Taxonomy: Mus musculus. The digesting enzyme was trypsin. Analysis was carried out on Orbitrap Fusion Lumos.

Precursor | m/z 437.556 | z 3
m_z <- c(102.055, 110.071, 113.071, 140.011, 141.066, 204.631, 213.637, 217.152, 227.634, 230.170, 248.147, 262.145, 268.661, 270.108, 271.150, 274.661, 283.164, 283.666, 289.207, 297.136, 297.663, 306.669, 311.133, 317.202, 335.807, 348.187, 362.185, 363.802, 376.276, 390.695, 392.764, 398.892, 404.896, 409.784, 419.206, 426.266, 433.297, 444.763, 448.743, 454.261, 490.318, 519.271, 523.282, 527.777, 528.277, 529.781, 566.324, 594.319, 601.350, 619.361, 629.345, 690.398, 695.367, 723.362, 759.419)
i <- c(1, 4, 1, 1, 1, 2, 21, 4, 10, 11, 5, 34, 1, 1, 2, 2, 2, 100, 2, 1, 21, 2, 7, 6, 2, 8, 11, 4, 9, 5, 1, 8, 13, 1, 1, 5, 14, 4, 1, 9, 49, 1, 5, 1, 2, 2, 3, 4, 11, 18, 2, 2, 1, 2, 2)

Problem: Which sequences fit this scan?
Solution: (tmt)-SHS(ph)AEGGK(tmt), near certain

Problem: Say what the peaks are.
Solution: 490.318 (y(3)); 262.145 (b(3)-H3PO4²⁺); 297.663 (b(4)-H3PO4²⁺); 619.361 (y(4)); 433.297 (y(2)); 404.896 (prec-H3PO4³⁺); 230.170 (tag ion); 601.350 (y(4)-H2O); 362.185 (b(5)-H3PO4²⁺); 227.634 (b(2)²⁺); 454.261 (b(2)); 376.276 (y(1)); 311.133 (b(3)²⁺); 317.202 (b(1)); 390.695 (b(6)-H3PO4²⁺); 523.282 (b(3)-H3PO4); 426.266 (a(2)); 110.071 (imm(H)); 217.152 (y(2)²⁺); 594.319 (b(4)-H3PO4); 690.398 (y(5)); 723.362 (b(5)-H3PO4); 289.207 (a(1)); 759.419 (y(6)-H3PO4); 448.743 (y(7)-H3PO4²⁺); 102.055 (imm(E)); 419.206 (b(7)-H3PO4²⁺)